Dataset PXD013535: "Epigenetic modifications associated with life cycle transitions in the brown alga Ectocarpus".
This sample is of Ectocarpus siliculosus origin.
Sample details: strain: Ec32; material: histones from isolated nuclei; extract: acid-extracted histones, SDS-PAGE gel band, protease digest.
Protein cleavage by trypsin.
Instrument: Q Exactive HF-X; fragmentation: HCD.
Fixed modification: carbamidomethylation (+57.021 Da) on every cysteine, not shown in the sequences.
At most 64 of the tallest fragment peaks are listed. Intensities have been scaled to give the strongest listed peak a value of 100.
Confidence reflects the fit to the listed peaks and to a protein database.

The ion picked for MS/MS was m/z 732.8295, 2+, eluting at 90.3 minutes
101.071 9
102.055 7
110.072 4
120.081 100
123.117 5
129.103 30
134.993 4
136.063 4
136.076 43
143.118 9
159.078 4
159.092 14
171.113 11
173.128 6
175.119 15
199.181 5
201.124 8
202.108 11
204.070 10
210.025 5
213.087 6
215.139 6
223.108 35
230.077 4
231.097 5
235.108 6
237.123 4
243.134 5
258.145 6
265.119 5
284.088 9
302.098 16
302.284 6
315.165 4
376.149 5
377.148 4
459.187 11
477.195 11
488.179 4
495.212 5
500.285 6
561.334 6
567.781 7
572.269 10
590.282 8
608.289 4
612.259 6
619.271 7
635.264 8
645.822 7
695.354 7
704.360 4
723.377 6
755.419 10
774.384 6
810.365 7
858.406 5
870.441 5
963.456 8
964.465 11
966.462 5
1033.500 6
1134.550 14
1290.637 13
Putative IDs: {"ETYTLYGIEGDFG": 0.85}
Mods: none | Theoretical neutral mass: 1463.6456 Da | Mass error: -0.8 ppm | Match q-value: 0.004 | Protein: Manganese stabilising protein (PsbO, D8LG03) | Taxon: Ectocarpus siliculosus | Precursor neutral mass: 1463.644 Da
Interpreted peaks: [(102.055, "a1"), (120.081, "imm. F"), (136.076, "imm. Y"), (213.087, "b2-H2O"), (223.108, "y2"), (231.097, "b2"), (284.088, "internal EGD-H2O"), (302.098, "internal EGD"), (376.149, "b3-H2O"), (377.148, "y4-H2O"), (477.195, "b4-H2O"), (495.212, "b4"), (590.282, "b5-H2O"), (608.289, "b5"), (619.271, "y6-H2O"), (810.365, "b7-H2O")]